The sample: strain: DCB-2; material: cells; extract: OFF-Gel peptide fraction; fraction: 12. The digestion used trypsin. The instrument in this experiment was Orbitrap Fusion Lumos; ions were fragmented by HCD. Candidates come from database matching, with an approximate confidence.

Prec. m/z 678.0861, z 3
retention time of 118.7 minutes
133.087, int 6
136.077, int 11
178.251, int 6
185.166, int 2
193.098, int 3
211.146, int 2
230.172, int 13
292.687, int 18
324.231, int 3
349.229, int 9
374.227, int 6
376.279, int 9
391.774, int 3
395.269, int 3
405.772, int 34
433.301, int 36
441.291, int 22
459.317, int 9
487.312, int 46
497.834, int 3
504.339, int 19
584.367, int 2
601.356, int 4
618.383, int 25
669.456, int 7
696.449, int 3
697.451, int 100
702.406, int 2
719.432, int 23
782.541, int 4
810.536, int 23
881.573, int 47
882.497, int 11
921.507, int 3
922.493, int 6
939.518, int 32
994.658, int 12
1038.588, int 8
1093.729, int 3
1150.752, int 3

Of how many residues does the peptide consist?
Number of residues: 16.

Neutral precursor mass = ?
Multiplying (m/z − 1.00728) by 3 gives a neutral mass of 2031.236 Da.

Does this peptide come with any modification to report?
Yes. To be listed: a TMT 6/10/11-plex tag on the N-terminus and a TMT 6/10/11-plex tag on K16.

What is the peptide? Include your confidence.
(tmt)-SGIPLIALVGYTNAGK(tmt)
P(correct): 0.99

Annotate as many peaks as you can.
697.451 (b_5); 881.573 (b_7); 487.312 (b_3); 433.301 (y_2); 939.518 (y_7); 618.383 (y_4); 810.536 (b_6); 719.432 (y_5); 504.339 (y_3); 230.172 (tag ion); 994.658 (b_8); 882.497 (y_6); 136.077 (immonium Y); 376.279 (y_1); 459.317 (a_3); 1038.588 (y_8); 669.456 (a_5); 374.227 (b_2); 922.493 (y_7-17); 782.541 (a_6); 601.356 (y_4-17); 395.269 (internal-PLIA); 921.507 (y_7-18); 1150.752 (b_10); 324.231 (internal-IPL); 1093.729 (b_9); 584.367 (b_4); 211.146 (internal-IP); 702.406 (y_5-17)